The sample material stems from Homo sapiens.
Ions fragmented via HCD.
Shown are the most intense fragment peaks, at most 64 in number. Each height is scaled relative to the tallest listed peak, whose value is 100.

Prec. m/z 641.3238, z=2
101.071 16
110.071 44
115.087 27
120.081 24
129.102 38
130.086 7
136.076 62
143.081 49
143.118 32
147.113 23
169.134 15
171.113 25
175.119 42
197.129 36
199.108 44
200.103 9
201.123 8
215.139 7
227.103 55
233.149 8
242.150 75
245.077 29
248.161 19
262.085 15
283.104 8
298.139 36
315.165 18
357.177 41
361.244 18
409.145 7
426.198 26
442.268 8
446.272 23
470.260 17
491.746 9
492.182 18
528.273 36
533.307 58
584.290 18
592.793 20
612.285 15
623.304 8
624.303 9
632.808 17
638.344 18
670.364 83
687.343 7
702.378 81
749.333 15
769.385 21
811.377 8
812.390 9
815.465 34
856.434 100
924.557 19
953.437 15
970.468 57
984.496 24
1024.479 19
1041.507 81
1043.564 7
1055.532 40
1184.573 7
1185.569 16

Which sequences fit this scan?
PEAQWHSSLAR
Probability: 90%

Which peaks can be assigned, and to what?
101.071 imm Q, 110.071 imm H, 175.119 y1, 199.108 a2, 227.103 b2, 298.139 b3, 426.198 b4, 446.272 y4, 528.273 y9^2, 533.307 y5, 584.290 y10-NH3^2, 592.793 y10^2, 612.285 b5, 632.808 precursor-NH3^2, 670.364 y6, 749.333 b6, 856.434 y7, 984.496 y8, 1055.532 y9, 1184.573 y10

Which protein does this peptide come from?
Fatty acid synthase (FASN, P49327), residues 718 to 728.

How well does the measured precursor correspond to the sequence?
The theoretical m/z is 641.3204, which gives an error of +5.4 ppm.

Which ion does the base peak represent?
The signal at m/z 856.434 is annotated y7: the last 7 residues (WHSSLAR), charge 1+.

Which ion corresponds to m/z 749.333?
m/z 749.333 is due to b6, that is, the first 6 residues (PEAQWH), charge 1+.